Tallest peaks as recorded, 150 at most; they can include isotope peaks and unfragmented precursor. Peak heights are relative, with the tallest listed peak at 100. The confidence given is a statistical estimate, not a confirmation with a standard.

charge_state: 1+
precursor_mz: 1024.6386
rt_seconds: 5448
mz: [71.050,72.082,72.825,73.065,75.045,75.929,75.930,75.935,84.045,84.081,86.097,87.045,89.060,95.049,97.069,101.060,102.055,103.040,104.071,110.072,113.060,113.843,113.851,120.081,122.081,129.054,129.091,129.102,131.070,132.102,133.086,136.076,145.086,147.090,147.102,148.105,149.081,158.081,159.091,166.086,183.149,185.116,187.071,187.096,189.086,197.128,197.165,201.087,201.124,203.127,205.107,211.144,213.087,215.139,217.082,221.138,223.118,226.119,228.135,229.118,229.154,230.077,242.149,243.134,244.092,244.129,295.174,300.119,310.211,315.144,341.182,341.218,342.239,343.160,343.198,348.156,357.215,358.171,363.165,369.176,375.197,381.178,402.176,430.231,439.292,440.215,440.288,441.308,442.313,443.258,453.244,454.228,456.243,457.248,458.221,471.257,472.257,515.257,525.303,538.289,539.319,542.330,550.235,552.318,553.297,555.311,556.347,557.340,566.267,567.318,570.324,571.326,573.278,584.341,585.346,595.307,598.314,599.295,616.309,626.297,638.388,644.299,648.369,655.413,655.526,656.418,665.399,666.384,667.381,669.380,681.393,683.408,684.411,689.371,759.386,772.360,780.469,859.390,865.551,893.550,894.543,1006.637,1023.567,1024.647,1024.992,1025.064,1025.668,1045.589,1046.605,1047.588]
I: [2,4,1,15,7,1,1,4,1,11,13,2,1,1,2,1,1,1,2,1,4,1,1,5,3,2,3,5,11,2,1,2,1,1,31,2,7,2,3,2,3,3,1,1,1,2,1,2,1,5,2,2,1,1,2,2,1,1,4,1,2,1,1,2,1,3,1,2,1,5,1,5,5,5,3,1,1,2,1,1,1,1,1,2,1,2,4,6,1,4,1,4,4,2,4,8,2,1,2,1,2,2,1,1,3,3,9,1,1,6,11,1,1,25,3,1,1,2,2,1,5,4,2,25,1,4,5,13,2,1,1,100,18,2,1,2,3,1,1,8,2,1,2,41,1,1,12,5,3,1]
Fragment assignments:
* 132.102 = y1 +L
* 342.239 = y3 +PI
* 441.308 = y4 +V
* 244.129 = b2 +KD
* 358.171 = b3 +N
* 471.257 = b4 +L
* 584.341 = b5 +I
* 683.408 = b6 +V
* 780.469 = b7 +P
* 893.550 = b8 +I
* 453.244 = b4-H2O
* 454.228 = b4-NH3
* 567.318 = b5-NH3
* 665.399 = b6-H2O
* 666.384 = b6-NH3
* 556.347 = a5
* 655.413 = a6
* 865.551 = a8
* 1006.637 = prec-H2O
* 1024.647 = prec
* 183.149 = PI-CO internal
* 197.128 = VP internal
* 211.144 = PI internal
* 228.135 = NL internal
* 230.077 = DN internal
* 310.211 = IVP internal
* 341.218 = NLI internal
* 343.160 = DNL internal
* 440.288 = NLIV internal
* 456.243 = DNLI internal
* 72.082 = imm. V
* 84.081 = imm. K-NH3
* 86.097 = imm. L/I
* 442.313 = y4 13C
* 457.248 = DNLI internal 13C
* 472.257 = b4 13C
* 585.346 = b5 13C
* 656.418 = a6 13C
* 667.381 = b6-NH3 13C
* 684.411 = b6 13C
Interpretation: KDNLIVPIL (prob. 99%)
Elemental formula: C48H85N11O13 | Theoretical neutral mass: 1023.6328 Da | Share of listed intensity explained: 58% | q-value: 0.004 | Protein match: MOB-like protein phocein (MOB4, Q9Y3A3) | Residues: 203-211 | Protein's organism: Homo sapiens | Stretches of unproven order: K1-D2

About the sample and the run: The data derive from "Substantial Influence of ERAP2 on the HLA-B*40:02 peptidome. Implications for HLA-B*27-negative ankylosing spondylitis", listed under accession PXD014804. Sample origin: Homo sapiens. Sample conditions: strain: HMy2.C1R transfected with HLA-B*40:02; material: B lymphoblastoid cells; extract: HLA class I-bound peptides (W6/32 immunoaffinity, acid elution). Protease digestion: not performed. Peptides were fragmented with HCD and the spectra were recorded on Q Exactive.